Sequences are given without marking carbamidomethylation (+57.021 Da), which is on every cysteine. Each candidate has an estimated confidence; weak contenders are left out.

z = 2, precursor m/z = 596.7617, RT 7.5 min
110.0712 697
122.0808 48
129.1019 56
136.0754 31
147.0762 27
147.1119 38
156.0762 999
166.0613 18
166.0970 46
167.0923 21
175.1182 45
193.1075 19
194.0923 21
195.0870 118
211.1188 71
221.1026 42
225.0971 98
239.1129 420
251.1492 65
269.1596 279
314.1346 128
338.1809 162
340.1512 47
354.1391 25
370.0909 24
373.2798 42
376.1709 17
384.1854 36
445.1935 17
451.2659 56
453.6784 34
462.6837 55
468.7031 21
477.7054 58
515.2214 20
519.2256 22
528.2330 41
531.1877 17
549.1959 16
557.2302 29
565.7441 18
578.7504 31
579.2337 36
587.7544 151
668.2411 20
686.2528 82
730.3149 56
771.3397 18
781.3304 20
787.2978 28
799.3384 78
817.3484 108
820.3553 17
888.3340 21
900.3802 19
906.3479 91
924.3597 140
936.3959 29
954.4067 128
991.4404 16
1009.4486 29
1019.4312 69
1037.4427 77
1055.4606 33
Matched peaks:
ion	m/z
y_1	156.0762
immonium H	110.0712
b_2	239.1129
y_2	269.1596
parent-H2O(2+)	587.7544
b_9	924.3597
y_9	954.4067
y_8	817.3484
internal HS	225.0971
b_9-H2O	906.3479
y_8-H2O	799.3384
b_10	1037.4427
a_2	211.1188
b_10-H2O	1019.4312
y_2-H2O	251.1492
y_9(2+)	477.7054
y_7	730.3149
b_9(2+)	462.6837
b_2-H2O	221.1026
y_10(2+)	528.2330
y_3	384.1854
b_9-H2O(2+)	453.6784
y_10	1055.4606
y_9-H2O	936.3959
a_10	1009.4486
b_10(2+)	519.2256
y_9-H2O(2+)	468.7031
y_4	515.2214
b_4-H2O	445.1935
b_3	376.1709
Leading candidate: HTHSGGTMDLH, near certain, 99%
PTMs: none
Elemental formula: C48H73N17O17S
Calculated monoisotopic mass: 1191.5091 Da
Mass error: -0.2 ppm
Explained intensity: 75%
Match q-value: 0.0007
Protein: Coatomer subunit epsilon-1 (At1g30630, Q9SA78)
Taxon: Arabidopsis thaliana
Measured neutral mass: 1191.509 Da
Order not shown by the fragments: G5-T7

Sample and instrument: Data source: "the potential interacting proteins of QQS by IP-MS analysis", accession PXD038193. Derived from Arabidopsis thaliana. Sample conditions: material: anthers; time: flower stage 12-15; genotype: QQS overexpression (35S:QQS-Flag); extract: anti-FLAG immunoprecipitation. Digest: trypsin. Precursors were fragmented using HCD; instrument: LTQ.